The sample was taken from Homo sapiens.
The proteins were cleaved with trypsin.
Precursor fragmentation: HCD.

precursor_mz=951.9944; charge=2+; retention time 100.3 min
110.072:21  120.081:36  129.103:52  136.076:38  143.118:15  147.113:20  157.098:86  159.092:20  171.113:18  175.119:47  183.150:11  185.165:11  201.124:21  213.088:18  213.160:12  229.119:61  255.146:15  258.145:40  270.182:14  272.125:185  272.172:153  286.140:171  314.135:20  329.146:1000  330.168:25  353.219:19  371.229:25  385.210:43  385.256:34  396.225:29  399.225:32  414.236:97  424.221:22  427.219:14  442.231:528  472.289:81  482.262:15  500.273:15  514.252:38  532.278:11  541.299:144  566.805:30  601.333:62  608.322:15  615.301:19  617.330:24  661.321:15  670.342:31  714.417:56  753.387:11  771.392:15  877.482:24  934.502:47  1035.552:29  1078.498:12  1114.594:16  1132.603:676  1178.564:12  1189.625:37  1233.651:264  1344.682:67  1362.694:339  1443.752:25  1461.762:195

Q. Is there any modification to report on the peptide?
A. Yes, the peptide has carbamylation on the N-terminus.

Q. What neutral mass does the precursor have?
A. 1901.974 Da, found by subtracting 1.00728 from the m/z and multiplying the difference by 2.

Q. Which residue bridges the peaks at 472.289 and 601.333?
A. The gap amounts to 129.044; the matching residue is glutamate (E) at residue mass 129.043.

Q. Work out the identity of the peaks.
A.
* 175.119 = y1 +R
* 272.172 = y2 +P
* 385.256 = y3 +L
* 472.289 = y4 +S
* 601.333 = y5 +E
* 714.417 = y6 +I
* 877.482 = y7 +Y
* 934.502 = y8 +G
* 1035.552 = y9 +T
* 1132.603 = y10 +P
* 566.805 = y10(2+)
* 1233.651 = y11 +T
* 617.330 = y11(2+)
* 1362.694 = y12 +E
* 1461.762 = y13 +V
* 157.098 = b1 +(+43.01)-L
* 272.125 = b2 +D
* 329.146 = b3 +G
* 442.231 = b4 +L
* 541.299 = b5 +V
* 670.342 = b6 +E
* 771.392 = b7 +T
* 255.146 = y2-NH3
* 1114.594 = y10-H2O
* 608.322 = y11-H2O(2+)
* 1344.682 = y12-H2O
* 1443.752 = y13-H2O
* 424.221 = b4-H2O
* 753.387 = b7-H2O
* 129.103 = a1
* 414.236 = a4
* 143.118 = internal-GL-CO
* 171.113 = internal-GL
* 185.165 = internal-LV-CO
* 201.124 = internal-SL
* 213.160 = internal-LV
* 229.119 = internal-VE
* 270.182 = internal-GLV
* 286.140 = internal-DGL
* 330.168 = internal-VET
* 385.210 = internal-DGLV
* 399.225 = internal-GLVE
* 427.219 = internal-VETP
* 532.278 = internal-PTGYI
* 661.321 = internal-PTGYIE
* 136.076 = immonium Y

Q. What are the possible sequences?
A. (+43.01)-LDGLVETPTGYIESLPR (99%)